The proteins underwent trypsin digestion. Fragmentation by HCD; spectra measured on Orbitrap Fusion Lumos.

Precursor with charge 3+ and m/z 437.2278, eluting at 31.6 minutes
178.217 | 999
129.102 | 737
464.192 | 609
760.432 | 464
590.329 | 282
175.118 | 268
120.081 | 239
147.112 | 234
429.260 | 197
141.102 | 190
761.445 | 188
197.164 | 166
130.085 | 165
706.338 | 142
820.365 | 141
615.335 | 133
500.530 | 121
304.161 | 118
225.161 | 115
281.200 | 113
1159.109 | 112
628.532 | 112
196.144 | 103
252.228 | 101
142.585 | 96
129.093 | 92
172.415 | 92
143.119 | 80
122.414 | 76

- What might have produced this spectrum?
  KIFTNK[GG]C[Carbamidomethyl]ER
Probability: 0.99

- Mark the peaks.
  464.192 y_3 | 175.118 y_1 | 120.081 Imm-F | 706.338 y_4 | 820.365 y_5 | 304.161 y_2 | 225.161 b_2-NH3

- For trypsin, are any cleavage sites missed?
  1, C-terminal to K1.

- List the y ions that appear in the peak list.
  y1, y2, y3, y4 and y5.

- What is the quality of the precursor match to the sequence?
  Theoretical m/z 437.2276; mass error +0.5 ppm.